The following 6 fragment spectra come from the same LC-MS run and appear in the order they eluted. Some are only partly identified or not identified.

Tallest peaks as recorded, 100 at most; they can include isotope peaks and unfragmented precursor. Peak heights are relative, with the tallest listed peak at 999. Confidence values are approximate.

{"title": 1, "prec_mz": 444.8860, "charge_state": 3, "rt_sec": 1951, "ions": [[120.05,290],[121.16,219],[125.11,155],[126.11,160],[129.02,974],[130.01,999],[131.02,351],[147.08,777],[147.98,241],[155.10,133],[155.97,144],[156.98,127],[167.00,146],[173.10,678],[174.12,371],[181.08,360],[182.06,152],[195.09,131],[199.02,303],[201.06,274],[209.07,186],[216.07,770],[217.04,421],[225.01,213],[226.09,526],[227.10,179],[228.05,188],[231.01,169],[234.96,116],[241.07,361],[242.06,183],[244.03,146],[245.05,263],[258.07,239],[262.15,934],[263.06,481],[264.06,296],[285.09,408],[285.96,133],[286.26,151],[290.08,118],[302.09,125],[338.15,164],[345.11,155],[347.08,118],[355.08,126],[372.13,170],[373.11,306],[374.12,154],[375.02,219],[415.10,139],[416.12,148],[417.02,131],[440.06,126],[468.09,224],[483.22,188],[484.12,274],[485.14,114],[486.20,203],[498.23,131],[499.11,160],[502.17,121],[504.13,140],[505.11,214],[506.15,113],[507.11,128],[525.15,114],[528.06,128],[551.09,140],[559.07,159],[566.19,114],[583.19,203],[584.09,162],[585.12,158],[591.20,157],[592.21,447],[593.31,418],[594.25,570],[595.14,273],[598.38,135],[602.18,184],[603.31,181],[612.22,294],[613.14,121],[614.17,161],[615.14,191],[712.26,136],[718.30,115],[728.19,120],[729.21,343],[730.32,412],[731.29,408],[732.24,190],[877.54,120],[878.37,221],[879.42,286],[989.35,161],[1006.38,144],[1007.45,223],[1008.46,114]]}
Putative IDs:
#1 ESKTREYYEK [0.80]
#2 none of these [0.20]
Peak assignments: y1-H2O = 129.02 | y1 = 147.08 | b3 2+ = 173.10 | b2-H2O = 199.02 | b3 = 345.11 | y8 3+ = 373.11 | y8 2+ = 559.07 | b9 2+ = 594.25

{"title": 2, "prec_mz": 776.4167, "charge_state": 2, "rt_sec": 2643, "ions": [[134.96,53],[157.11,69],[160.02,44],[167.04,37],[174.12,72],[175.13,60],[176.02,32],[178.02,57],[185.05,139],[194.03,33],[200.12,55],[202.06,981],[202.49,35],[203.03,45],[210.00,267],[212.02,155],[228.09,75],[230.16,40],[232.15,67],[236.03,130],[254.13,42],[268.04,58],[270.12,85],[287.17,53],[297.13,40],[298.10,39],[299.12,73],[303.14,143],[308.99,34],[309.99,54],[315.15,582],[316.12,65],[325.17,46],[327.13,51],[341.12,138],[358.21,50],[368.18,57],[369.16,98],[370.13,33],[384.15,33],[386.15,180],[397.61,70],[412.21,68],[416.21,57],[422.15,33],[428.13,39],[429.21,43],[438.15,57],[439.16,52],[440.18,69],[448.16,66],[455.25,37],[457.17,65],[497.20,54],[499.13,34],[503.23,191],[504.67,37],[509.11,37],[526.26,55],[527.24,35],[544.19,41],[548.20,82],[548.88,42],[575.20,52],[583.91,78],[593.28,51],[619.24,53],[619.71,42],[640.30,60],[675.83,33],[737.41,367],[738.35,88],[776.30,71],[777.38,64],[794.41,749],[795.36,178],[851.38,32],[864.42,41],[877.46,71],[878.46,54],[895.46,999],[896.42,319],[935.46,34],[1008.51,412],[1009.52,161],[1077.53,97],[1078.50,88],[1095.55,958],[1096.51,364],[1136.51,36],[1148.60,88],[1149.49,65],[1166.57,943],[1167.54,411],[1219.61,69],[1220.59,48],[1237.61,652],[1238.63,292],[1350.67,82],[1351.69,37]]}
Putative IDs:
#1 SNLAASLTGPHSIAGR [0.99]
Chemical formula: C65H110N22O22
Peak assignments: y1-H2O = 157.11 | a2 = 174.12 | y1 = 175.13 | b2-NH3 = 185.05 | b2 = 202.06 | y2 = 232.15 | a3 = 287.17 | b3-H2O = 297.13 | y3 = 303.14 | b3 = 315.15 | a4 = 358.21 | b4-H2O = 368.18 | b4-NH3 = 369.16 | b4-NH3 M+1 = 370.13 | b4 = 386.15 | y4 = 416.21 | a5 = 429.21 | b5-NH3 = 440.18 | b5 = 457.17 | y5 = 503.23 | b6-H2O = 526.26 | b6 = 544.19 | y11 2+ = 548.20 | y14 2+ = 675.83 | y7 = 737.41 | y7 M+1 = 738.35 | y8 = 794.41 | y8 M+1 = 795.36 | y9-H2O = 877.46 | y9 = 895.46 | y9 M+1 = 896.42 | y10 = 1008.51 | y10 M+1 = 1009.52 | y11-H2O = 1077.53 | y11 = 1095.55 | y11 M+1 = 1096.51 | b12 = 1136.51 | y12-H2O = 1148.60 | y12 = 1166.57 | y12 M+1 = 1167.54 | y13-H2O = 1219.61 | y13 = 1237.61 | y13 M+1 = 1238.63 | y14 = 1350.67 | y14 M+1 = 1351.69

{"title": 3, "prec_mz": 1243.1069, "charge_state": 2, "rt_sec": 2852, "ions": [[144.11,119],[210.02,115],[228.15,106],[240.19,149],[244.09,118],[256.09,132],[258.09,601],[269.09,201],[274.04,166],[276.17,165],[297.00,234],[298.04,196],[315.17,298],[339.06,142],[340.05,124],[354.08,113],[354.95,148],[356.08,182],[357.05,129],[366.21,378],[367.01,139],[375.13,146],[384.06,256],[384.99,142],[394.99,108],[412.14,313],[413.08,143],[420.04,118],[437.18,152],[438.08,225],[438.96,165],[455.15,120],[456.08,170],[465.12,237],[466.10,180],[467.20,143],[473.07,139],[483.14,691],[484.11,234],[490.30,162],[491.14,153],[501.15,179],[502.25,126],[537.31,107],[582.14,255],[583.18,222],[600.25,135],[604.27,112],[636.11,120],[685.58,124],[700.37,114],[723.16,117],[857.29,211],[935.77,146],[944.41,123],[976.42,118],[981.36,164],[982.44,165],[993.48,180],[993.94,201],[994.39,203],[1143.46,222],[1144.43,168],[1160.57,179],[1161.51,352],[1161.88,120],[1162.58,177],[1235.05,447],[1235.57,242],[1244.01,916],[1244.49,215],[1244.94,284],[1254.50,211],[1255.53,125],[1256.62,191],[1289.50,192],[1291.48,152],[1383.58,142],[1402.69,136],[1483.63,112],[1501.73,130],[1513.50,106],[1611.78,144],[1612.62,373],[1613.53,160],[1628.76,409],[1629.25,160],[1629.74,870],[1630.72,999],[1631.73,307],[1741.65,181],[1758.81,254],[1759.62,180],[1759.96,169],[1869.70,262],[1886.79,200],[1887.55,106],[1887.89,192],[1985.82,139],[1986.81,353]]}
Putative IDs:
#1 EGGASVVQEPELEGSRQELDVEK [0.99]
Chemical formula: C103H169N29O42
Peak assignments: b3 = 244.09 | y2-H2O = 258.09 | y2 = 276.17 | b4-H2O = 297.00 | b4 = 315.17 | y3 = 375.13 | b5-H2O = 384.06 | b6-H2O = 483.14 | b6-H2O M+1 = 484.11 | y4 = 490.30 | b6 = 501.15 | b7-H2O = 582.14 | b7 = 600.25 | a8 = 700.37 | b9 = 857.29 | y10-NH3 = 1143.46 | y10-NH3 M+1 = 1144.43 | y10 = 1160.57 | precursor-NH3 2+ = 1235.05 | y11 = 1289.50 | y12 = 1402.69 | y14-NH3 = 1611.78 | y14 = 1628.76

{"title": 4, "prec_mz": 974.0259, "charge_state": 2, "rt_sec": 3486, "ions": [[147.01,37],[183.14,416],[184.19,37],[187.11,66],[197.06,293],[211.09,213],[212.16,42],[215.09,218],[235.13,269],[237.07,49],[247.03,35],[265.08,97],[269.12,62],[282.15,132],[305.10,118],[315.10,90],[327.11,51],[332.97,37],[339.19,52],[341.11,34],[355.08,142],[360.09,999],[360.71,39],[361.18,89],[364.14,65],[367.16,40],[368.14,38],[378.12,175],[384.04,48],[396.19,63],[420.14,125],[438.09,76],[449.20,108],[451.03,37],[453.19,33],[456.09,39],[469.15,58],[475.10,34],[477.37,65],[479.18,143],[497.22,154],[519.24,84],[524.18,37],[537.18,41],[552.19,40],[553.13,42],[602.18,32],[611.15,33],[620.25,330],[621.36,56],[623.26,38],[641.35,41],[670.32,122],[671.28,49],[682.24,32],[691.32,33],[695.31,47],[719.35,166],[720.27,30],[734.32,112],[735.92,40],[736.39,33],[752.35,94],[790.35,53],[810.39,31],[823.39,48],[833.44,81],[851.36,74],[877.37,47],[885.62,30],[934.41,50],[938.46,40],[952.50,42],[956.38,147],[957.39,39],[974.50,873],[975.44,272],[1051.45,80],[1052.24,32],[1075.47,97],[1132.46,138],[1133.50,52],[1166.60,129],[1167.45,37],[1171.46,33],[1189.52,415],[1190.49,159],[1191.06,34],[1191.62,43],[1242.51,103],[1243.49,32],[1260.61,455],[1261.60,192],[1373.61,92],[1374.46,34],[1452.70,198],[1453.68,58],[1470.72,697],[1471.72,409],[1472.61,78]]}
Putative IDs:
#1 ITYVPIAGGTPSAVTVDGTK [0.99]
Chemical formula: C87H143N21O29
Peak assignments: y1 = 147.01 | a2 = 187.11 | b2-H2O = 197.06 | b2 = 215.09 | y3 = 305.10 | b3-H2O = 360.09 | b3 = 378.12 | y4 = 420.14 | a4 = 449.20 | y5 = 519.24 | y6-H2O = 602.18 | y6 = 620.25 | y6 M+1 = 621.36 | b6-NH3 = 670.32 | b6-NH3 M+1 = 671.28 | y7 = 719.35 | y7 M+1 = 720.27 | y16 2+ = 735.92 | y8 = 790.35 | y9 = 877.37 | y11 = 1075.47 | y12 = 1132.46 | y12 M+1 = 1133.50 | y13-H2O = 1171.46 | y13 = 1189.52 | y13 M+1 = 1190.49 | y14-H2O = 1242.51 | y14 = 1260.61 | y14 M+1 = 1261.60 | y15 = 1373.61 | y15 M+1 = 1374.46 | y16-H2O = 1452.70 | y16 = 1470.72 | y16 M+1 = 1471.72

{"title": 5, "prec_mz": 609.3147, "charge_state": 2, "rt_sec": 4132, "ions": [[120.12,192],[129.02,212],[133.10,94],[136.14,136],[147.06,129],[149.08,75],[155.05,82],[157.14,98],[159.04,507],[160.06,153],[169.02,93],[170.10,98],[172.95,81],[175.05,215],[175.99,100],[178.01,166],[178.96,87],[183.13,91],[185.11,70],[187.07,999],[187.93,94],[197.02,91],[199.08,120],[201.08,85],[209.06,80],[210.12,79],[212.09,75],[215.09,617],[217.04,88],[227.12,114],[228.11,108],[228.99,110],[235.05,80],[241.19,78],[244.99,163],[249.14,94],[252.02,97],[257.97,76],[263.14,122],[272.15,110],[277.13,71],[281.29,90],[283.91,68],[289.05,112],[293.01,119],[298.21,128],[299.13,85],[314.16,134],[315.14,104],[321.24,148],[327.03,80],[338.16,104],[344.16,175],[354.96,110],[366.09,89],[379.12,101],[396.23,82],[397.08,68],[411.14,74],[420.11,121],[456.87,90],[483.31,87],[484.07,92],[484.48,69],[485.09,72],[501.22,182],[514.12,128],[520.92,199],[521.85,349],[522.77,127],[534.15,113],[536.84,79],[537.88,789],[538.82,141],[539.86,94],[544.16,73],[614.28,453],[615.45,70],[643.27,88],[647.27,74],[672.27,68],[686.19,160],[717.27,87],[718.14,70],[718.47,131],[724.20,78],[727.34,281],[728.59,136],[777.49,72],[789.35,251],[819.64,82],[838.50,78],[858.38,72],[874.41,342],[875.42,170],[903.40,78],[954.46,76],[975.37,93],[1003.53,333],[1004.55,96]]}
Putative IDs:
#1 DVEFLIYYR [0.99]
Chemical formula: C59H84N12O16
Peak assignments: imm F = 120.12 | imm Y = 136.14 | y1 = 175.05 | a2 = 187.07 | b2-H2O = 197.02 | b2 = 215.09 | y2 = 338.16 | b3 = 344.16 | y3 = 501.22 | y4 = 614.28 | y4 M+1 = 615.45 | b6 = 717.27 | y5 = 727.34 | y6 = 874.41 | y6 M+1 = 875.42 | y7 = 1003.53 | y7 M+1 = 1004.55

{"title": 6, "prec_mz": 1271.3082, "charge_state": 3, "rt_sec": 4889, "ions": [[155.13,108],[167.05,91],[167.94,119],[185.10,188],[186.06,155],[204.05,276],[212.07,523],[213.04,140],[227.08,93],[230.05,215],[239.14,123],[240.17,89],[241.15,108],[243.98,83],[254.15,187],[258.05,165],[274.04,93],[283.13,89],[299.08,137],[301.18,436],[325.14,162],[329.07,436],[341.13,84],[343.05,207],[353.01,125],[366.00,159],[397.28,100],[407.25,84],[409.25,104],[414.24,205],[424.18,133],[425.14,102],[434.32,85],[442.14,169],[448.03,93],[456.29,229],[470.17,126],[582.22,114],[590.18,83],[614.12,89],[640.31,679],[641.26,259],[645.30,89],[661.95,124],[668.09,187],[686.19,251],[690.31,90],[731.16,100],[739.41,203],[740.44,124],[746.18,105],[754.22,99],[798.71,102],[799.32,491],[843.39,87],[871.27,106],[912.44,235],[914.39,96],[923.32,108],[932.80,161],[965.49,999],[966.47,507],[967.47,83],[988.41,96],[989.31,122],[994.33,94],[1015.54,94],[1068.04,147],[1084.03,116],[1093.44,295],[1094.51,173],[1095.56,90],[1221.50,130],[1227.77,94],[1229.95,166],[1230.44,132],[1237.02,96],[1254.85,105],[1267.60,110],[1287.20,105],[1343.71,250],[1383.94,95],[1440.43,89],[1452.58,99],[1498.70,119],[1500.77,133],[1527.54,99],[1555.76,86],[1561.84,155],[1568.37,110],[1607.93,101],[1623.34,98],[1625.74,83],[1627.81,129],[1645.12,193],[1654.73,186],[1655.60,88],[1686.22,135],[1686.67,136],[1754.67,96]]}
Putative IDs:
#1 ASAVLPGVSESEILSNEVFQEAGEM(+15.99)KQPEVPSPLAR [0.90]
Chemical formula: C165H267N43O58S
Peak assignments: b3-H2O = 212.07 | b3 = 230.05 | a4 = 301.18 | b4 = 329.07 | y3-H2O = 341.13 | a5 = 414.24 | b5-H2O = 424.18 | b5 = 442.14 | y4 = 456.29 | y6 = 640.31 | y6 M+1 = 641.26 | y7 = 739.41 | y7 M+1 = 740.44 | y9 = 965.49 | y9 M+1 = 966.47 | y18 2+ = 1015.54 | y10 = 1093.44 | y10 M+1 = 1094.51 | y22 2+ = 1229.95 | y15 = 1625.74 | y31 2+ = 1686.22 | y16 = 1754.67

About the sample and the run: Digestion was done with trypsin. The fragments were produced by HCD. Expect fragment mass errors of up to 0.5 m/z.